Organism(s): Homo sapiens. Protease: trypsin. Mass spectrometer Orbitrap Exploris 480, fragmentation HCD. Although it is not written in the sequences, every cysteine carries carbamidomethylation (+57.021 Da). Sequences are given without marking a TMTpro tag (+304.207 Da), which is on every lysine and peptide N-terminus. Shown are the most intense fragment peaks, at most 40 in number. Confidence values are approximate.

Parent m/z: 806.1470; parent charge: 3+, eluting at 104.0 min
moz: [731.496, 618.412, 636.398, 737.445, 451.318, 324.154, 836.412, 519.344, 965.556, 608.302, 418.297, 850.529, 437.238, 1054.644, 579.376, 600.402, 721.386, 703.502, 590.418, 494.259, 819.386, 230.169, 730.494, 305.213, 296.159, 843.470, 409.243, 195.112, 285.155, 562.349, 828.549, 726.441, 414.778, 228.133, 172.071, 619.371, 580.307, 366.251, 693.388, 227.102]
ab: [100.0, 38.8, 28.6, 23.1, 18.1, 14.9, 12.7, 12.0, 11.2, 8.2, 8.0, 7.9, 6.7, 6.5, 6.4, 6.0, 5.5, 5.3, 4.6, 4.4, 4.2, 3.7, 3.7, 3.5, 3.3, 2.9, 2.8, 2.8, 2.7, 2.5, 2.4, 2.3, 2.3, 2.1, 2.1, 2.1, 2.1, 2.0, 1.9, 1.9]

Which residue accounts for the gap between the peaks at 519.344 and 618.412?
The difference is 99.068, which corresponds to valine (V), residue mass 99.068.

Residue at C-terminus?
Lysine (K)

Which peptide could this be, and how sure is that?
LTVLPPELGNLDLTGQK
Estimated probability: 99%

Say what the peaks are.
{"b4": 731.50, "b3": 618.41, "y3": 636.40, "y4": 737.45, "y1": 451.32, "PPE internal": 324.15, "b2": 519.34, "y6": 965.56, "PPELGN internal": 608.30, "b1": 418.30, "y5": 850.53, "LPPE internal": 437.24, "b7": 1054.64, "y2": 579.38, "b3-H2O": 600.40, "a4": 703.50, "a3": 590.42, "PPELG internal": 494.26, "cleaved tag": 305.21, "y13++": 843.47, "PP internal": 195.11, "LGN internal": 285.16, "y2-NH3": 562.35, "b5": 828.55, "NL internal": 228.13, "GN internal": 172.07, "y3-NH3": 619.37, "PE internal": 227.10}

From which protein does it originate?
Ras suppressor protein 1 (RSU1, Q15404), residues 192 to 208.

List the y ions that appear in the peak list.
y1, y2, y3, y4, y5, y6 and y13.

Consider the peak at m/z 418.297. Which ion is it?
For m/z 418.297, the assignment is b1: the first residue (L), charge 1+.

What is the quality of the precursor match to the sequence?
Compared with the calculated m/z (806.1484), the error amounts to -1.8 ppm.